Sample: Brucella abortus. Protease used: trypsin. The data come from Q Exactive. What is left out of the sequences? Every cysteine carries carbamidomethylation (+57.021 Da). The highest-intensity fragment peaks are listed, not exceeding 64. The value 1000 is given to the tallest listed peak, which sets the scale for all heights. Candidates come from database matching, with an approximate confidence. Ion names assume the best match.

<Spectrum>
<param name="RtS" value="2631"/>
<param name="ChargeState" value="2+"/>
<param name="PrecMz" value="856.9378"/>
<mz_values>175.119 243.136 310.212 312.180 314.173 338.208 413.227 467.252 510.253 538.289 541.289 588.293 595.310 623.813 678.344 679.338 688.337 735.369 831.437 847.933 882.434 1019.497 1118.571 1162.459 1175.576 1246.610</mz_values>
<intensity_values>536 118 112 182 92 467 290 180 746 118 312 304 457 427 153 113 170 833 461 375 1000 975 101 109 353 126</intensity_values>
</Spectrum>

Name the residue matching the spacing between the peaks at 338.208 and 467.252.
The residue matching the gap of 129.044 is glutamate (E), residue mass 129.043.

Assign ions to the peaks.
- 175.12: y1
- 312.18: y2
- 413.23: y3
- 541.29: y4
- 678.34: y5
- 735.37: y6
- 882.43: y7
- 1019.50: y8
- 510.25: y8^2
- 1118.57: y9
- 1175.58: y10
- 588.29: y10^2
- 1246.61: y11
- 623.81: y11^2
- 688.34: y12^2
- 338.21: b3
- 467.25: b4
- 538.29: b5
- 595.31: b6
- 831.44: b8
- 679.34: y12-H2O^2
- 310.21: a3
- 847.93: precursor-H2O^2
- 243.14: int LE
- 314.17: int LEA

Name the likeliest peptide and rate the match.
* (-17.03)-QLLEAGVHFGHQTHR 99%

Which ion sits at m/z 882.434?
The ion at m/z 882.434 is y7, corresponding to the last 7 residues (FGHQTHR), charge 1+.

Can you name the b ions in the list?
b3, b4, b5, b6 and b8.

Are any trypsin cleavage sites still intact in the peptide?
The peptide contains none.

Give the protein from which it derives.
Small ribosomal subunit protein uS2 (rpsB, Q57CX7), residues 10 to 24.